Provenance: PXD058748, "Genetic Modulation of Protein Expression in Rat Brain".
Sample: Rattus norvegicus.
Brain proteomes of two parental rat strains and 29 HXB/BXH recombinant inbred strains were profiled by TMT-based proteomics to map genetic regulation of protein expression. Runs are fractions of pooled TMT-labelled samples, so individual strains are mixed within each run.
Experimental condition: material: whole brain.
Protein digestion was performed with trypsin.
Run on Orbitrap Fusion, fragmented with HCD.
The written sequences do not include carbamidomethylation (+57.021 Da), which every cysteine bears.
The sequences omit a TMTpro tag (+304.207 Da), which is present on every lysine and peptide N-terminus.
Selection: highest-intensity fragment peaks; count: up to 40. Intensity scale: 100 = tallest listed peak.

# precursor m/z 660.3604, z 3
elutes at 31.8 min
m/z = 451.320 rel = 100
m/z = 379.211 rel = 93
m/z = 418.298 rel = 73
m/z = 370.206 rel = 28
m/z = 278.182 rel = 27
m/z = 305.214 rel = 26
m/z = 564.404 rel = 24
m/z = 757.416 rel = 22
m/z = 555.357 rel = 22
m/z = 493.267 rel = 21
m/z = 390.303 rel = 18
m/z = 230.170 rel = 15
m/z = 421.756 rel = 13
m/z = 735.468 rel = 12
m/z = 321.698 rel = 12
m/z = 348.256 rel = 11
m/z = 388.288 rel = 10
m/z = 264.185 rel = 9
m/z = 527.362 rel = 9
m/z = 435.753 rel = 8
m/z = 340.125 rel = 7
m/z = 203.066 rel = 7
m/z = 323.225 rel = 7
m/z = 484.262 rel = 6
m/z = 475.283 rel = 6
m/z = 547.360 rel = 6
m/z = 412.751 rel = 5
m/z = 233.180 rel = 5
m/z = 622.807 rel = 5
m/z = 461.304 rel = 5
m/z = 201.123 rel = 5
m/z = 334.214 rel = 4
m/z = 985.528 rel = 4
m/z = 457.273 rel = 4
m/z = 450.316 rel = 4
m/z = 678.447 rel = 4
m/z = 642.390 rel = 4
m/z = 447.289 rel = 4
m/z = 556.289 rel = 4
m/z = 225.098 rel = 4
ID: LHSDIDSGDGNIK
Assignment confidence: 0.99
Could also be: none found
PTMs: only the fixed ones; Elemental formula: C72[13C]14H141N19[15N]4O29; Calculated monoisotopic mass: 1978.0617 Da; Share of listed intensity explained: 83%; Backbone bonds with an ion: 10 of 12; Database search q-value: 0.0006; Protein: Cadherin 11 (Cdh11, F1MAH6)
Explained peaks: y1 = 451.320; b4++ = 379.211; b1 = 418.298; b4-H2O++ = 370.206; b2++ = 278.182; tag ion = 305.214; y2 = 564.404; b4 = 757.416; b2 = 555.357; b6++ = 493.267; a1 = 390.303; y4 = 735.468; b3++ = 321.698; a2 = 527.362; b5++ = 435.753; internal HSD = 340.125; internal SD = 203.066; b6-H2O++ = 484.262; b9++ = 622.807; b6 = 985.528; y3 = 678.447; b3 = 642.390; b8-H2O++ = 556.289; internal HS = 225.098